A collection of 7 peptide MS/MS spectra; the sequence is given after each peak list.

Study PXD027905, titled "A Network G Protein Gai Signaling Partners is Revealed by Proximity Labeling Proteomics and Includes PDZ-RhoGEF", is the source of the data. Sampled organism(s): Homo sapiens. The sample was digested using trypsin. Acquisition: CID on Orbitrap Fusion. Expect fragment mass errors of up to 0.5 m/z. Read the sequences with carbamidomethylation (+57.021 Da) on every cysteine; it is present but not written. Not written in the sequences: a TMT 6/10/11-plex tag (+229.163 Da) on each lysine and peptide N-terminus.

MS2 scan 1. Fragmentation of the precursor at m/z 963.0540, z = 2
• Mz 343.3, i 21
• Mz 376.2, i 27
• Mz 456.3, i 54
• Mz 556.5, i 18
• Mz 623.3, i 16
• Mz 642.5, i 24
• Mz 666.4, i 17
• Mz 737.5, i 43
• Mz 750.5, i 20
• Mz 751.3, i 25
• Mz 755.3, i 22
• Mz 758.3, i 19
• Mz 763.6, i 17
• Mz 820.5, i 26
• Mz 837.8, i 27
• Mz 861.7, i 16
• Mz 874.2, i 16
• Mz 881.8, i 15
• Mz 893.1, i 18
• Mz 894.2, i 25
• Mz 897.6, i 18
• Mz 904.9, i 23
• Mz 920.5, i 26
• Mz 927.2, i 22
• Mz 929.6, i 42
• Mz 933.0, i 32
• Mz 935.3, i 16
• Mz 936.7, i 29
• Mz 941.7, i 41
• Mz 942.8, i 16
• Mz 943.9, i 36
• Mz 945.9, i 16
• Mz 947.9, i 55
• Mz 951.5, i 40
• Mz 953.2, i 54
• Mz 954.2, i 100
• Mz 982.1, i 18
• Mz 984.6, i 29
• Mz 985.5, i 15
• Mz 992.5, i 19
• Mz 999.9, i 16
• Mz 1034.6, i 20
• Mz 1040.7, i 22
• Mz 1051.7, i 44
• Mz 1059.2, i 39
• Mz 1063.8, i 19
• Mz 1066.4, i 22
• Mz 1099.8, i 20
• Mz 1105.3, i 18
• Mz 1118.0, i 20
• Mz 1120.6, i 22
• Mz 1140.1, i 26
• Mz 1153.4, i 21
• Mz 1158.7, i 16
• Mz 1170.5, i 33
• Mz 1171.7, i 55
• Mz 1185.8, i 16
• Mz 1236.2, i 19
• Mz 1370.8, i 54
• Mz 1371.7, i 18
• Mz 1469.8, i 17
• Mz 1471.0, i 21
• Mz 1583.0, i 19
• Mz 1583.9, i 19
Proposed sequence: ILVSIGESFGTSEK - 99%
Interpreted peaks:
• Mz 343.3, i 21, ion b1
• Mz 376.2, i 27, ion y1
• Mz 456.3, i 54, ion b2
• Mz 556.5, i 18, ion ?
• Mz 623.3, i 16, ion ?
• Mz 642.5, i 24, ion b4
• Mz 666.4, i 17, ion ?
• Mz 737.5, i 43, ion b5-H2O
• Mz 750.5, i 20, ion y5
• Mz 751.3, i 25, ion ?
• Mz 755.3, i 22, ion ?
• Mz 758.3, i 19, ion ?
• Mz 763.6, i 17, ion ?
• Mz 820.5, i 26, ion ?
• Mz 837.8, i 27, ion ?
• Mz 861.7, i 16, ion ?
• Mz 874.2, i 16, ion ?
• Mz 881.8, i 15, ion ?
• Mz 893.1, i 18, ion ?
• Mz 894.2, i 25, ion ?
• Mz 897.6, i 18, ion y6
• Mz 904.9, i 23, ion ?
• Mz 920.5, i 26, ion ?
• Mz 927.2, i 22, ion ?
• Mz 929.6, i 42, ion ?
• Mz 933.0, i 32, ion ?
• Mz 935.3, i 16, ion ?
• Mz 936.7, i 29, ion ?
• Mz 941.7, i 41, ion b7
• Mz 942.8, i 16, ion b7 isotope
• Mz 943.9, i 36, ion ?
• Mz 945.9, i 16, ion ?
• Mz 947.9, i 55, ion ?
• Mz 951.5, i 40, ion ?
• Mz 953.2, i 54, ion ?
• Mz 954.2, i 100, ion precursor-H2O++
• Mz 982.1, i 18, ion ?
• Mz 984.6, i 29, ion y7
• Mz 985.5, i 15, ion y7 isotope
• Mz 992.5, i 19, ion ?
• Mz 999.9, i 16, ion ?
• Mz 1034.6, i 20, ion ?
• Mz 1040.7, i 22, ion ?
• Mz 1051.7, i 44, ion ?
• Mz 1059.2, i 39, ion ?
• Mz 1063.8, i 19, ion ?
• Mz 1066.4, i 22, ion ?
• Mz 1099.8, i 20, ion ?
• Mz 1105.3, i 18, ion ?
• Mz 1118.0, i 20, ion ?
• Mz 1120.6, i 22, ion ?
• Mz 1140.1, i 26, ion ?
• Mz 1153.4, i 21, ion ?
• Mz 1158.7, i 16, ion ?
• Mz 1170.5, i 33, ion y9
• Mz 1171.7, i 55, ion ?
• Mz 1185.8, i 16, ion ?
• Mz 1236.2, i 19, ion ?
• Mz 1370.8, i 54, ion y11
• Mz 1371.7, i 18, ion y11 isotope
• Mz 1469.8, i 17, ion y12
• Mz 1471.0, i 21, ion ?
• Mz 1583.0, i 19, ion y13
• Mz 1583.9, i 19, ion y13 isotope

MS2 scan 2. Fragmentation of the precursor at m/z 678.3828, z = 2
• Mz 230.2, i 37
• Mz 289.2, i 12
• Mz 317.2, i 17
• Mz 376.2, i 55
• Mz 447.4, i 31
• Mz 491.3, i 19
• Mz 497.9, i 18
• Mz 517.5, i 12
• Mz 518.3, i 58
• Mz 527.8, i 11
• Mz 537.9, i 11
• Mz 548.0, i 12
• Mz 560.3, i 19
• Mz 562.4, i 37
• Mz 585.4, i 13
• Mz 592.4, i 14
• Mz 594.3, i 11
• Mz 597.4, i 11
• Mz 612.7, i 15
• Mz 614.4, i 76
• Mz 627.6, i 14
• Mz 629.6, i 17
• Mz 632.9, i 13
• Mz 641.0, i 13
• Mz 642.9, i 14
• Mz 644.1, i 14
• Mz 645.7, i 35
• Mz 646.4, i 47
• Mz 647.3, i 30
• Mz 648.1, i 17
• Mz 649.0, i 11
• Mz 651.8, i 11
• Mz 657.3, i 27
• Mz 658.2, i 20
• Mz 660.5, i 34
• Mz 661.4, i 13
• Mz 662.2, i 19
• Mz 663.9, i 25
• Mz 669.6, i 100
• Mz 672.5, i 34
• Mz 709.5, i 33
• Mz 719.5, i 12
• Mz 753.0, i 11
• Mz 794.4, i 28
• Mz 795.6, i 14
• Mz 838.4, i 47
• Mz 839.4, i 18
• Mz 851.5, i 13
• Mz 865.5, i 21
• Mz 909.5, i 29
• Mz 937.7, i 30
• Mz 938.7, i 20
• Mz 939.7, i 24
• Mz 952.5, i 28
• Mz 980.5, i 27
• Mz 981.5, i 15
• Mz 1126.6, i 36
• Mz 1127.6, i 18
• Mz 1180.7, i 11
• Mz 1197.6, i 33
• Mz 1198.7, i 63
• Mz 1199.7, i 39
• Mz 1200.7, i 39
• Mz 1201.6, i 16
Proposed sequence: SSSAFEAAK - 99%
Interpreted peaks:
• Mz 230.2, i 37, ion ?
• Mz 289.2, i 12, ion a1
• Mz 317.2, i 17, ion b1
• Mz 376.2, i 55, ion a2 or y1
• Mz 447.4, i 31, ion y2
• Mz 491.3, i 19, ion b3
• Mz 497.9, i 18, ion ?
• Mz 517.5, i 12, ion ?
• Mz 518.3, i 58, ion y3
• Mz 527.8, i 11, ion ?
• Mz 537.9, i 11, ion ?
• Mz 548.0, i 12, ion ?
• Mz 560.3, i 19, ion ?
• Mz 562.4, i 37, ion b4
• Mz 585.4, i 13, ion ?
• Mz 592.4, i 14, ion ?
• Mz 594.3, i 11, ion ?
• Mz 597.4, i 11, ion ?
• Mz 612.7, i 15, ion ?
• Mz 614.4, i 76, ion ?
• Mz 627.6, i 14, ion ?
• Mz 629.6, i 17, ion ?
• Mz 632.9, i 13, ion ?
• Mz 641.0, i 13, ion ?
• Mz 642.9, i 14, ion ?
• Mz 644.1, i 14, ion ?
• Mz 645.7, i 35, ion ?
• Mz 646.4, i 47, ion ?
• Mz 647.3, i 30, ion ?
• Mz 648.1, i 17, ion ?
• Mz 649.0, i 11, ion ?
• Mz 651.8, i 11, ion ?
• Mz 657.3, i 27, ion ?
• Mz 658.2, i 20, ion ?
• Mz 660.5, i 34, ion ?
• Mz 661.4, i 13, ion ?
• Mz 662.2, i 19, ion ?
• Mz 663.9, i 25, ion ?
• Mz 669.6, i 100, ion precursor-H2O++
• Mz 672.5, i 34, ion ?
• Mz 709.5, i 33, ion b5
• Mz 719.5, i 12, ion ?
• Mz 753.0, i 11, ion ?
• Mz 794.4, i 28, ion y5
• Mz 795.6, i 14, ion y5 isotope
• Mz 838.4, i 47, ion b6
• Mz 839.4, i 18, ion b6 isotope
• Mz 851.5, i 13, ion ?
• Mz 865.5, i 21, ion y6
• Mz 909.5, i 29, ion b7
• Mz 937.7, i 30, ion ?
• Mz 938.7, i 20, ion ?
• Mz 939.7, i 24, ion ?
• Mz 952.5, i 28, ion y7
• Mz 980.5, i 27, ion b8
• Mz 981.5, i 15, ion b8 isotope
• Mz 1126.6, i 36, ion ?
• Mz 1127.6, i 18, ion ?
• Mz 1180.7, i 11, ion ?
• Mz 1197.6, i 33, ion ?
• Mz 1198.7, i 63, ion ?
• Mz 1199.7, i 39, ion ?
• Mz 1200.7, i 39, ion ?
• Mz 1201.6, i 16, ion ?

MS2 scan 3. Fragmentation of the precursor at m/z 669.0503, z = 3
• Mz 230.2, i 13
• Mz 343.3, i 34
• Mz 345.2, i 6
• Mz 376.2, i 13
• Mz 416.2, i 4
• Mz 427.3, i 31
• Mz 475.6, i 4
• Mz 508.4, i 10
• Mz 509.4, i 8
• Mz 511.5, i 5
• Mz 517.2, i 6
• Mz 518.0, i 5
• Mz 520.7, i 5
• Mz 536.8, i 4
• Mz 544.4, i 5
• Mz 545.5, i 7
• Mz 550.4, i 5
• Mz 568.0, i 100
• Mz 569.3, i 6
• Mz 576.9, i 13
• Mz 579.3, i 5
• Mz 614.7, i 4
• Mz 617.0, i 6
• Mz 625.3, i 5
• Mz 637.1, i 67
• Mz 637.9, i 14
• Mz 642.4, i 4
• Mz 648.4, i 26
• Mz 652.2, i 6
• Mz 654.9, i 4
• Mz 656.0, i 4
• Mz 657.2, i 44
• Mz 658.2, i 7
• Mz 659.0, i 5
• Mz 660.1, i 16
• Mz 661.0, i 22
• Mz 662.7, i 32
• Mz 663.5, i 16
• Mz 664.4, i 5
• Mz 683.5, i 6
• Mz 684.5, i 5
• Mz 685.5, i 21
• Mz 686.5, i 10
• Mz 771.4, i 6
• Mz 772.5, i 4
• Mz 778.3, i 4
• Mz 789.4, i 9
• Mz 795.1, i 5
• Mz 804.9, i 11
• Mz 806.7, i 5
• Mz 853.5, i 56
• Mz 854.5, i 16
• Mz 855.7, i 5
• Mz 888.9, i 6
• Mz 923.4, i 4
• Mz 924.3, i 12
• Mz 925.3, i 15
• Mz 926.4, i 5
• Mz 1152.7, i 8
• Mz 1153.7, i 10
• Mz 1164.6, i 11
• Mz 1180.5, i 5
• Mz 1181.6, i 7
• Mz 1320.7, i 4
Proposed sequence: TPGPPGLTTTPAPPDK - 90%
Interpreted peaks:
• Mz 230.2, i 13, ion ?
• Mz 343.3, i 34, ion y4++
• Mz 345.2, i 6, ion ?
• Mz 376.2, i 13, ion y1
• Mz 416.2, i 4, ion ?
• Mz 427.3, i 31, ion y6++
• Mz 475.6, i 4, ion ?
• Mz 508.4, i 10, ion ?
• Mz 509.4, i 8, ion ?
• Mz 511.5, i 5, ion ?
• Mz 517.2, i 6, ion ?
• Mz 518.0, i 5, ion ?
• Mz 520.7, i 5, ion ?
• Mz 536.8, i 4, ion ?
• Mz 544.4, i 5, ion ?
• Mz 545.5, i 7, ion ?
• Mz 550.4, i 5, ion ?
• Mz 568.0, i 100, ion b10-H2O++
• Mz 569.3, i 6, ion ?
• Mz 576.9, i 13, ion b10++
• Mz 579.3, i 5, ion ?
• Mz 614.7, i 4, ion ?
• Mz 617.0, i 6, ion ?
• Mz 625.3, i 5, ion b11++
• Mz 637.1, i 67, ion ?
• Mz 637.9, i 14, ion ?
• Mz 642.4, i 4, ion ?
• Mz 648.4, i 26, ion ?
• Mz 652.2, i 6, ion ?
• Mz 654.9, i 4, ion ?
• Mz 656.0, i 4, ion ?
• Mz 657.2, i 44, ion ?
• Mz 658.2, i 7, ion ?
• Mz 659.0, i 5, ion ?
• Mz 660.1, i 16, ion ?
• Mz 661.0, i 22, ion b12++
• Mz 662.7, i 32, ion ?
• Mz 663.5, i 16, ion ?
• Mz 664.4, i 5, ion ?
• Mz 683.5, i 6, ion ?
• Mz 684.5, i 5, ion ?
• Mz 685.5, i 21, ion y4
• Mz 686.5, i 10, ion y4 isotope
• Mz 771.4, i 6, ion ?
• Mz 772.5, i 4, ion ?
• Mz 778.3, i 4, ion ?
• Mz 789.4, i 9, ion y14++
• Mz 795.1, i 5, ion ?
• Mz 804.9, i 11, ion ?
• Mz 806.7, i 5, ion ?
• Mz 853.5, i 56, ion y6
• Mz 854.5, i 16, ion y6 isotope
• Mz 855.7, i 5, ion ?
• Mz 888.9, i 6, ion ?
• Mz 923.4, i 4, ion ?
• Mz 924.3, i 12, ion ?
• Mz 925.3, i 15, ion ?
• Mz 926.4, i 5, ion ?
• Mz 1152.7, i 8, ion b10
• Mz 1153.7, i 10, ion ?
• Mz 1164.6, i 11, ion ?
• Mz 1180.5, i 5, ion ?
• Mz 1181.6, i 7, ion ?
• Mz 1320.7, i 4, ion b12

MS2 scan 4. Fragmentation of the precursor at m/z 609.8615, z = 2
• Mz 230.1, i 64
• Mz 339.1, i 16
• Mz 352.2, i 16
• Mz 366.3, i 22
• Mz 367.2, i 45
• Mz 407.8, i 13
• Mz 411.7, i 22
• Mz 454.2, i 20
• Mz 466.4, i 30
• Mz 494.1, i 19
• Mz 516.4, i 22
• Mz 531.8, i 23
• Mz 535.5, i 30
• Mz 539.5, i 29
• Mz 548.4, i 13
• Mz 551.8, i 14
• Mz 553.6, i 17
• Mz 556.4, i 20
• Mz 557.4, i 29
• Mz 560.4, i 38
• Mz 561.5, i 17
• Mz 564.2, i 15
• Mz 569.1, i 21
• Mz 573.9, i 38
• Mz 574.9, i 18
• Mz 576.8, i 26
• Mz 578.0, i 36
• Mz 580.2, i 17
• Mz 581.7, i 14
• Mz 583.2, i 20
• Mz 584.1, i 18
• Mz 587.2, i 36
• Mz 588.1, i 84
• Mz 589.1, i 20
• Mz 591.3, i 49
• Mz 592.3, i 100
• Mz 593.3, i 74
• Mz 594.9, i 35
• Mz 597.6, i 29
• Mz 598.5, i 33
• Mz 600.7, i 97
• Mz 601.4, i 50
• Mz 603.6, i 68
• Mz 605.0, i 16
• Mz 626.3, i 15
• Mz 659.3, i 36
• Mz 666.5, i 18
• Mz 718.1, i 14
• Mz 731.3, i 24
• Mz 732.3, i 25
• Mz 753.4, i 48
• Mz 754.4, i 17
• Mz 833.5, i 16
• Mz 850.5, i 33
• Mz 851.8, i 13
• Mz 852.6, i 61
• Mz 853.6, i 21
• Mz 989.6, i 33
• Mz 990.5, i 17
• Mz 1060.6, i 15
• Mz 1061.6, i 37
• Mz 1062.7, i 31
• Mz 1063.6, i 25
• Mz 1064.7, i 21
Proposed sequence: HVSPVTPPR - 98%
Interpreted peaks:
• Mz 230.1, i 64, ion ?
• Mz 339.1, i 16, ion ?
• Mz 352.2, i 16, ion y3-NH3
• Mz 366.3, i 22, ion ?
• Mz 367.2, i 45, ion b1
• Mz 407.8, i 13, ion ?
• Mz 411.7, i 22, ion ?
• Mz 454.2, i 20, ion ?
• Mz 466.4, i 30, ion b2
• Mz 494.1, i 19, ion ?
• Mz 516.4, i 22, ion ?
• Mz 531.8, i 23, ion ?
• Mz 535.5, i 30, ion ?
• Mz 539.5, i 29, ion ?
• Mz 548.4, i 13, ion ?
• Mz 551.8, i 14, ion ?
• Mz 553.6, i 17, ion ?
• Mz 556.4, i 20, ion ?
• Mz 557.4, i 29, ion ?
• Mz 560.4, i 38, ion ?
• Mz 561.5, i 17, ion ?
• Mz 564.2, i 15, ion ?
• Mz 569.1, i 21, ion ?
• Mz 573.9, i 38, ion ?
• Mz 574.9, i 18, ion ?
• Mz 576.8, i 26, ion ?
• Mz 578.0, i 36, ion ?
• Mz 580.2, i 17, ion ?
• Mz 581.7, i 14, ion ?
• Mz 583.2, i 20, ion ?
• Mz 584.1, i 18, ion ?
• Mz 587.2, i 36, ion ?
• Mz 588.1, i 84, ion ?
• Mz 589.1, i 20, ion ?
• Mz 591.3, i 49, ion ?
• Mz 592.3, i 100, ion ?
• Mz 593.3, i 74, ion ?
• Mz 594.9, i 35, ion ?
• Mz 597.6, i 29, ion ?
• Mz 598.5, i 33, ion ?
• Mz 600.7, i 97, ion precursor-H2O++
• Mz 601.4, i 50, ion ?
• Mz 603.6, i 68, ion ?
• Mz 605.0, i 16, ion ?
• Mz 626.3, i 15, ion ?
• Mz 659.3, i 36, ion ?
• Mz 666.5, i 18, ion y6
• Mz 718.1, i 14, ion ?
• Mz 731.3, i 24, ion ?
• Mz 732.3, i 25, ion ?
• Mz 753.4, i 48, ion y7
• Mz 754.4, i 17, ion y7 isotope
• Mz 833.5, i 16, ion ?
• Mz 850.5, i 33, ion b6
• Mz 851.8, i 13, ion ?
• Mz 852.6, i 61, ion y8
• Mz 853.6, i 21, ion y8 isotope
• Mz 989.6, i 33, ion ?
• Mz 990.5, i 17, ion ?
• Mz 1060.6, i 15, ion ?
• Mz 1061.6, i 37, ion ?
• Mz 1062.7, i 31, ion ?
• Mz 1063.6, i 25, ion ?
• Mz 1064.7, i 21, ion ?

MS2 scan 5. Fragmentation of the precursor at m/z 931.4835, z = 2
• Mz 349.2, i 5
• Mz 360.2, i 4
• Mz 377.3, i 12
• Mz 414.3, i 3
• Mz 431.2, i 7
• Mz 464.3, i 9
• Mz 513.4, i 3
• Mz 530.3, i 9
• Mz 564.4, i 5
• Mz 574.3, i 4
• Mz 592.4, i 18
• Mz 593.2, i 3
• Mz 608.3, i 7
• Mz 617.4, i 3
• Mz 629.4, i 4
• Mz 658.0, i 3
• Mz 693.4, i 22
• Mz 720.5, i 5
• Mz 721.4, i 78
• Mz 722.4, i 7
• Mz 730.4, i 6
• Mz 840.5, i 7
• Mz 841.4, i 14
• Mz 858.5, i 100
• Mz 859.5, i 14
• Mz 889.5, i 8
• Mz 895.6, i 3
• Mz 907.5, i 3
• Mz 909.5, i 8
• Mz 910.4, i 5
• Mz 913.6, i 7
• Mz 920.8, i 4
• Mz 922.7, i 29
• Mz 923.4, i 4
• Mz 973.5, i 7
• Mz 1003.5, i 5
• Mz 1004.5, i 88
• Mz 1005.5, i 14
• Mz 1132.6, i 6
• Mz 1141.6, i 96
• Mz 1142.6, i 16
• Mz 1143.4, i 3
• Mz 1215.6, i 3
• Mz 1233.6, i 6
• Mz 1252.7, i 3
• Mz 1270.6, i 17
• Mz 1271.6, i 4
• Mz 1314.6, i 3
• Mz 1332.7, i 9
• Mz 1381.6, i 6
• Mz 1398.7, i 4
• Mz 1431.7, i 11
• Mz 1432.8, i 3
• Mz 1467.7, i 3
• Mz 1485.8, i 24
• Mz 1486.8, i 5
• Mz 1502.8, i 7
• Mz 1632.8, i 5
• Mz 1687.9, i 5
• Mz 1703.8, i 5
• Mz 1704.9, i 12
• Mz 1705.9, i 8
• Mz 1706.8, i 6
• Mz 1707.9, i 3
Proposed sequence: FSQEPADQTVVAGQR - 99%
Interpreted peaks:
• Mz 349.2, i 5, ion a1
• Mz 360.2, i 4, ion y3
• Mz 377.3, i 12, ion b1
• Mz 414.3, i 3, ion y4-NH3
• Mz 431.2, i 7, ion y4
• Mz 464.3, i 9, ion b2
• Mz 513.4, i 3, ion ?
• Mz 530.3, i 9, ion y5
• Mz 564.4, i 5, ion a3
• Mz 574.3, i 4, ion b3-H2O
• Mz 592.4, i 18, ion b3
• Mz 593.2, i 3, ion b3 isotope
• Mz 608.3, i 7, ion ?
• Mz 617.4, i 3, ion ?
• Mz 629.4, i 4, ion y6
• Mz 658.0, i 3, ion ?
• Mz 693.4, i 22, ion a4
• Mz 720.5, i 5, ion ?
• Mz 721.4, i 78, ion b4
• Mz 722.4, i 7, ion b4 isotope
• Mz 730.4, i 6, ion y7
• Mz 840.5, i 7, ion y8-H2O
• Mz 841.4, i 14, ion y8-NH3
• Mz 858.5, i 100, ion y8
• Mz 859.5, i 14, ion y8 isotope
• Mz 889.5, i 8, ion b6
• Mz 895.6, i 3, ion ?
• Mz 907.5, i 3, ion ?
• Mz 909.5, i 8, ion ?
• Mz 910.4, i 5, ion ?
• Mz 913.6, i 7, ion ?
• Mz 920.8, i 4, ion ?
• Mz 922.7, i 29, ion precursor-H2O++
• Mz 923.4, i 4, ion ?
• Mz 973.5, i 7, ion y9
• Mz 1003.5, i 5, ion ?
• Mz 1004.5, i 88, ion b7
• Mz 1005.5, i 14, ion b7 isotope
• Mz 1132.6, i 6, ion b8
• Mz 1141.6, i 96, ion y11
• Mz 1142.6, i 16, ion y11 isotope
• Mz 1143.4, i 3, ion ?
• Mz 1215.6, i 3, ion b9-H2O
• Mz 1233.6, i 6, ion b9
• Mz 1252.7, i 3, ion y12-H2O
• Mz 1270.6, i 17, ion y12
• Mz 1271.6, i 4, ion y12 isotope
• Mz 1314.6, i 3, ion b10-H2O
• Mz 1332.7, i 9, ion b10
• Mz 1381.6, i 6, ion y13-NH3
• Mz 1398.7, i 4, ion y13
• Mz 1431.7, i 11, ion b11
• Mz 1432.8, i 3, ion b11 isotope
• Mz 1467.7, i 3, ion y14-H2O
• Mz 1485.8, i 24, ion y14
• Mz 1486.8, i 5, ion y14 isotope
• Mz 1502.8, i 7, ion b12
• Mz 1632.8, i 5, ion ?
• Mz 1687.9, i 5, ion b14
• Mz 1703.8, i 5, ion ?
• Mz 1704.9, i 12, ion ?
• Mz 1705.9, i 8, ion ?
• Mz 1706.8, i 6, ion ?
• Mz 1707.9, i 3, ion ?

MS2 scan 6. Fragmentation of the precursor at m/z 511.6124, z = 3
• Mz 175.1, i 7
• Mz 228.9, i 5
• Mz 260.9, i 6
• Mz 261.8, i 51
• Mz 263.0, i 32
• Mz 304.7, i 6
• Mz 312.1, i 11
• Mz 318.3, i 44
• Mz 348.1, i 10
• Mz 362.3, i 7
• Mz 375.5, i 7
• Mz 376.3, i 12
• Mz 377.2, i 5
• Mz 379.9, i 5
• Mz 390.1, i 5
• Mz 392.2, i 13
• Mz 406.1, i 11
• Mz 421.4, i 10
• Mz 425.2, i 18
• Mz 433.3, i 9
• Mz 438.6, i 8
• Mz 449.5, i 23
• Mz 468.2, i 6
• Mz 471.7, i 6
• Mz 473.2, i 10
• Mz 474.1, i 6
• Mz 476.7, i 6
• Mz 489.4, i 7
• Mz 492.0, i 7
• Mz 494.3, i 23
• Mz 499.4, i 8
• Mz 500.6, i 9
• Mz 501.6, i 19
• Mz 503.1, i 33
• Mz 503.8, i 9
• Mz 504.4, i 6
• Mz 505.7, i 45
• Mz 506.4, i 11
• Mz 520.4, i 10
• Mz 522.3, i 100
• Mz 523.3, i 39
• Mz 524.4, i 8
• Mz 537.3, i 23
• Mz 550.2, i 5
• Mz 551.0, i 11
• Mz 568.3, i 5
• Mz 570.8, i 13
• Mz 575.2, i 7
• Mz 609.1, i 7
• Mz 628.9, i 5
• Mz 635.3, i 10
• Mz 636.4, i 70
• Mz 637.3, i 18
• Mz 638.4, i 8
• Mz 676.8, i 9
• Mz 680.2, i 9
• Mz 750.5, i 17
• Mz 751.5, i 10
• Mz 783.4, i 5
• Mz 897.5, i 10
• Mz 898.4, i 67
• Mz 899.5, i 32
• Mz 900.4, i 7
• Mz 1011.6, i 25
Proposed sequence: CFVFDLPIHR - 99%
Interpreted peaks:
• Mz 175.1, i 7, ion y1
• Mz 228.9, i 5, ion ?
• Mz 260.9, i 6, ion ?
• Mz 261.8, i 51, ion y4++
• Mz 263.0, i 32, ion ?
• Mz 304.7, i 6, ion ?
• Mz 312.1, i 11, ion y2
• Mz 318.3, i 44, ion y5++
• Mz 348.1, i 10, ion ?
• Mz 362.3, i 7, ion a1
• Mz 375.5, i 7, ion ?
• Mz 376.3, i 12, ion ?
• Mz 377.2, i 5, ion ?
• Mz 379.9, i 5, ion ?
• Mz 390.1, i 5, ion b1
• Mz 392.2, i 13, ion b4++
• Mz 406.1, i 11, ion ?
• Mz 421.4, i 10, ion ?
• Mz 425.2, i 18, ion y3
• Mz 433.3, i 9, ion ?
• Mz 438.6, i 8, ion ?
• Mz 449.5, i 23, ion y7++
• Mz 468.2, i 6, ion ?
• Mz 471.7, i 6, ion ?
• Mz 473.2, i 10, ion ?
• Mz 474.1, i 6, ion ?
• Mz 476.7, i 6, ion ?
• Mz 489.4, i 7, ion ?
• Mz 492.0, i 7, ion ?
• Mz 494.3, i 23, ion ?
• Mz 499.4, i 8, ion ?
• Mz 500.6, i 9, ion ?
• Mz 501.6, i 19, ion ?
• Mz 503.1, i 33, ion ?
• Mz 503.8, i 9, ion ?
• Mz 504.4, i 6, ion ?
• Mz 505.7, i 45, ion precursor-H2O+++
• Mz 506.4, i 11, ion b6++
• Mz 520.4, i 10, ion ?
• Mz 522.3, i 100, ion y4
• Mz 523.3, i 39, ion y4 isotope
• Mz 524.4, i 8, ion ?
• Mz 537.3, i 23, ion b2
• Mz 550.2, i 5, ion ?
• Mz 551.0, i 11, ion ?
• Mz 568.3, i 5, ion ?
• Mz 570.8, i 13, ion ?
• Mz 575.2, i 7, ion ?
• Mz 609.1, i 7, ion ?
• Mz 628.9, i 5, ion ?
• Mz 635.3, i 10, ion y5
• Mz 636.4, i 70, ion b3
• Mz 637.3, i 18, ion b3 isotope
• Mz 638.4, i 8, ion ?
• Mz 676.8, i 9, ion ?
• Mz 680.2, i 9, ion b9++
• Mz 750.5, i 17, ion y6
• Mz 751.5, i 10, ion y6 isotope
• Mz 783.4, i 5, ion b4
• Mz 897.5, i 10, ion y7
• Mz 898.4, i 67, ion b5
• Mz 899.5, i 32, ion b5 isotope
• Mz 900.4, i 7, ion ?
• Mz 1011.6, i 25, ion b6

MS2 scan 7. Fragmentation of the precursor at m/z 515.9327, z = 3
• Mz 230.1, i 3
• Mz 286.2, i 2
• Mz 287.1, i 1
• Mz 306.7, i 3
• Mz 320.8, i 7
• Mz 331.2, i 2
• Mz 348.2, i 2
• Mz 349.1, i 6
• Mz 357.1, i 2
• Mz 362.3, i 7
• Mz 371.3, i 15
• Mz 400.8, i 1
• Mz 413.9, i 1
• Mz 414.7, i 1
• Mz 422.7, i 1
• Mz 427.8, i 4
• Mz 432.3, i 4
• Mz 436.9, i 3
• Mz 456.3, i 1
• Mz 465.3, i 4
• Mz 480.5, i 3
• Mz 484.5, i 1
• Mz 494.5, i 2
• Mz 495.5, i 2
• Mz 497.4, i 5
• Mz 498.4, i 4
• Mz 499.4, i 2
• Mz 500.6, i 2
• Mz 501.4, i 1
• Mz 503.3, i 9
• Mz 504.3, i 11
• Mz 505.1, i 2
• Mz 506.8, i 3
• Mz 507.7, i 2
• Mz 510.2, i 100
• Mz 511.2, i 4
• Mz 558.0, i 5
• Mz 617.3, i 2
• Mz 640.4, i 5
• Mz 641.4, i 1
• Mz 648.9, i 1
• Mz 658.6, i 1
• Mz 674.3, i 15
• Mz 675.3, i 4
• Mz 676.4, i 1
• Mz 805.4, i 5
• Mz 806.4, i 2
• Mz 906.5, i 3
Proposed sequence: MAAHTMGNATVGR - 99%
Interpreted peaks:
• Mz 230.1, i 3, ion ?
• Mz 286.2, i 2, ion ?
• Mz 287.1, i 1, ion ?
• Mz 306.7, i 3, ion ?
• Mz 320.8, i 7, ion b4++
• Mz 331.2, i 2, ion ?
• Mz 348.2, i 2, ion ?
• Mz 349.1, i 6, ion ?
• Mz 357.1, i 2, ion ?
• Mz 362.3, i 7, ion ?
• Mz 371.3, i 15, ion b5++
• Mz 400.8, i 1, ion ?
• Mz 413.9, i 1, ion ?
• Mz 414.7, i 1, ion ?
• Mz 422.7, i 1, ion ?
• Mz 427.8, i 4, ion b6-H2O++
• Mz 432.3, i 4, ion ?
• Mz 436.9, i 3, ion b6++
• Mz 456.3, i 1, ion ?
• Mz 465.3, i 4, ion b7++
• Mz 480.5, i 3, ion ?
• Mz 484.5, i 1, ion ?
• Mz 494.5, i 2, ion ?
• Mz 495.5, i 2, ion ?
• Mz 497.4, i 5, ion ?
• Mz 498.4, i 4, ion ?
• Mz 499.4, i 2, ion ?
• Mz 500.6, i 2, ion ?
• Mz 501.4, i 1, ion ?
• Mz 503.3, i 9, ion y5 or b3
• Mz 504.3, i 11, ion ?
• Mz 505.1, i 2, ion ?
• Mz 506.8, i 3, ion ?
• Mz 507.7, i 2, ion ?
• Mz 510.2, i 100, ion precursor-H2O+++
• Mz 511.2, i 4, ion ?
• Mz 558.0, i 5, ion ?
• Mz 617.3, i 2, ion y6
• Mz 640.4, i 5, ion b4
• Mz 641.4, i 1, ion b4 isotope
• Mz 648.9, i 1, ion ?
• Mz 658.6, i 1, ion ?
• Mz 674.3, i 15, ion y7
• Mz 675.3, i 4, ion y7 isotope
• Mz 676.4, i 1, ion ?
• Mz 805.4, i 5, ion y8
• Mz 806.4, i 2, ion y8 isotope
• Mz 906.5, i 3, ion y9